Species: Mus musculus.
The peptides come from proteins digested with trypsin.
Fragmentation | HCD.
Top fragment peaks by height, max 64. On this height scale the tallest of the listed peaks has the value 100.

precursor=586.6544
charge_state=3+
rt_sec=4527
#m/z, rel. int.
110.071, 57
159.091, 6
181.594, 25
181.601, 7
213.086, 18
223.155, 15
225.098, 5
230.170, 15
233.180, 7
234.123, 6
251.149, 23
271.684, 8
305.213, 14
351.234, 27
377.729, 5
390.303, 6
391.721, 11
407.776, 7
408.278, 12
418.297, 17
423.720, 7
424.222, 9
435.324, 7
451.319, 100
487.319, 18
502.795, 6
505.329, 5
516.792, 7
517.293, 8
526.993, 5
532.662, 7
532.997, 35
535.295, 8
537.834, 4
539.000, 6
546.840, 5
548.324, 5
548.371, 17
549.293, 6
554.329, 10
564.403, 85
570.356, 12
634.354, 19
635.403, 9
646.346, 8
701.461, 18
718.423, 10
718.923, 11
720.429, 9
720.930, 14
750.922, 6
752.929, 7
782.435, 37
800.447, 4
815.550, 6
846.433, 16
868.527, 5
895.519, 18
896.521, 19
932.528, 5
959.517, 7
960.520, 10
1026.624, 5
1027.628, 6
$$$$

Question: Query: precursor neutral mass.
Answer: First m/z − 1.00728, then × 3: 1756.941 Da.

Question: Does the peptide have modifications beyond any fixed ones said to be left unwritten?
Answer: Yes, the peptide carries a TMTpro tag on the N-terminus, phosphorylation on S2, oxidation on M3 and a TMTpro tag on K9.

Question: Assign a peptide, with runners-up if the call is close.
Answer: (+304.21)-IS(+79.97)M(+15.99)PDLHLK(+304.21), 99%

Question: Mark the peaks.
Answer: 110.071 immonium H; 213.086 internal-PD; 223.155 internal-LH-CO; 251.149 internal-LH; 305.213 tag ion; 351.234 y3 2+; 390.303 a1; 407.776 y4 2+; 418.297 b1; 451.319 y1; 487.319 b2-H3PO4; 564.403 y2; 634.354 b3-H3PO4; 701.461 y3; 846.433 b5-H3PO4; 959.517 b6-H3PO4; 1026.624 y6; 1027.628 y6 13C

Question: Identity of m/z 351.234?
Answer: m/z: 351.234 | Ion: y3 2+ | Description: the last 3 residues (HLK), charge 2+

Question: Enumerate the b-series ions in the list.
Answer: b1.

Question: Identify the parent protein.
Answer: AHNAK nucleoprotein (Ahnak, E9Q616), residues 1320 to 1328.